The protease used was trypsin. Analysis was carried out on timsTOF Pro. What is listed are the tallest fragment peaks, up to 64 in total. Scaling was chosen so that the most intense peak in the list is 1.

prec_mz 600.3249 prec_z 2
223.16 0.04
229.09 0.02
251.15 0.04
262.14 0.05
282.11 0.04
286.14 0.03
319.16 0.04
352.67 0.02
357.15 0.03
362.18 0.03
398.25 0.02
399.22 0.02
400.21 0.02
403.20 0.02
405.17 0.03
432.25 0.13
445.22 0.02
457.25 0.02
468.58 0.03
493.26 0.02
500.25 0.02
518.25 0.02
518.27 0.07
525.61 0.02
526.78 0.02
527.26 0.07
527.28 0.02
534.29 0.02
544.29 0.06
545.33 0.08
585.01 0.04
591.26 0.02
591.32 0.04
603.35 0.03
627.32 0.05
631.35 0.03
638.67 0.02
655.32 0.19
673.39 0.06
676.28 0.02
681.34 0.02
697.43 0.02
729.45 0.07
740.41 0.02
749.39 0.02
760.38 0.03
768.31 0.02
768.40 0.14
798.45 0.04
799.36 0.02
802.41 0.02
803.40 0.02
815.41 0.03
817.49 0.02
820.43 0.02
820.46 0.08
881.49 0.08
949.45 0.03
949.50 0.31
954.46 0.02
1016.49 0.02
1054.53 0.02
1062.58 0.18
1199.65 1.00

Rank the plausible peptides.
HIEFQILGDK
Probability correct: 99%

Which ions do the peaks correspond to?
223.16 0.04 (a2)
229.09 0.02 (n/a)
251.15 0.04 (b2)
262.14 0.05 (y2)
282.11 0.04 (n/a)
286.14 0.03 (n/a)
319.16 0.04 (y3)
352.67 0.02 (n/a)
357.15 0.03 (n/a)
362.18 0.03 (b3-H2O)
398.25 0.02 (n/a)
399.22 0.02 (n/a)
400.21 0.02 (n/a)
403.20 0.02 (n/a)
405.17 0.03 (n/a)
432.25 0.13 (y4)
445.22 0.02 (n/a)
457.25 0.02 (n/a)
468.58 0.03 (n/a)
493.26 0.02 (n/a)
500.25 0.02 (n/a)
518.25 0.02 (n/a)
518.27 0.07 (b9-H2O++)
525.61 0.02 (n/a)
526.78 0.02 (n/a)
527.26 0.07 (b4)
527.28 0.02 (b9++)
534.29 0.02 (n/a)
544.29 0.06 (n/a)
545.33 0.08 (y5)
585.01 0.04 (n/a)
591.26 0.02 (n/a)
591.32 0.04 (prec-H2O++)
603.35 0.03 (n/a)
627.32 0.05 (a5)
631.35 0.03 (n/a)
638.67 0.02 (n/a)
655.32 0.19 (b5)
673.39 0.06 (y6)
676.28 0.02 (n/a)
681.34 0.02 (n/a)
697.43 0.02 (n/a)
729.45 0.07 (n/a)
740.41 0.02 (a6)
749.39 0.02 (n/a)
760.38 0.03 (n/a)
768.31 0.02 (n/a)
768.40 0.14 (b6)
798.45 0.04 (n/a)
799.36 0.02 (n/a)
802.41 0.02 (n/a)
803.40 0.02 (n/a)
815.41 0.03 (n/a)
817.49 0.02 (n/a)
820.43 0.02 (n/a)
820.46 0.08 (y7)
881.49 0.08 (b7)
949.45 0.03 (n/a)
949.50 0.31 (y8)
954.46 0.02 (n/a)
1016.49 0.02 (n/a)
1054.53 0.02 (n/a)
1062.58 0.18 (y9)
1199.65 1.00 (prec)

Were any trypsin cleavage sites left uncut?
None.

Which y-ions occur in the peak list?
y2, y3, y4, y5, y6, y7, y8 and y9.

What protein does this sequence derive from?
Propionyl-CoA carboxylase alpha chain, mitochondrial (XAT740_LOCUS4384, A0A813UHG5, Adineta ricciae), residues 633 to 642 (shared; other genes: 5).